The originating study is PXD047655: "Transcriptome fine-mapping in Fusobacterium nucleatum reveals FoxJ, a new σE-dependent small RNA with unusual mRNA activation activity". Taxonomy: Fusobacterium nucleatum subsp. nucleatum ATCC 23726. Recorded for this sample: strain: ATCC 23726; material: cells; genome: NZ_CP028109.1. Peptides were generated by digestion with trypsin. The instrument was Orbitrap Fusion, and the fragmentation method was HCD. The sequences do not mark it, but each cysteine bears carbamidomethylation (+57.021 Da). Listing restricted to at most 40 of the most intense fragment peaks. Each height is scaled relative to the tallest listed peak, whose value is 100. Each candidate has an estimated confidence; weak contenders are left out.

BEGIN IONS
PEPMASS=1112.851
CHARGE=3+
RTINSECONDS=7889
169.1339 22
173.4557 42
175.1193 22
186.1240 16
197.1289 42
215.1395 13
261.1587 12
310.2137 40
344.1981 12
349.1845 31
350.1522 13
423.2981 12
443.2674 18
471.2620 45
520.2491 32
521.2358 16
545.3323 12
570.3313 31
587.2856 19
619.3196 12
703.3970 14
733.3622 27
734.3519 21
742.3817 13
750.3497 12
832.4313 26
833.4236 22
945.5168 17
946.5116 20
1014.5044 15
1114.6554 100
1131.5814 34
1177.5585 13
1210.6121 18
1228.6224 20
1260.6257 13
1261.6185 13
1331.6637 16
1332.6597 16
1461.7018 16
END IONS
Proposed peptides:
* AYDSVEFM[+15.9949]APVFAGDFIEAEGEIVNVGNSSR [moderate]
* AYDSVEFMAPVFAGDYIEAEGEIVNVGNSSR [very weak]
Different peptides fit this precursor.
Neutral mass: 3335.531 Da
Peak identities, taking the likeliest candidate: y1 at 175.1193; PVF internal at 344.1981; y3 at 349.1845; y5 at 520.2491; PVFAGD internal at 587.2856; y6 at 619.3196; y7 at 733.3622; y8 at 832.4313; y9 at 945.5168; y11 at 1131.5814; y12 at 1260.6257; y12 isotope at 1261.6185; y13 at 1331.6637; y13 isotope at 1332.6597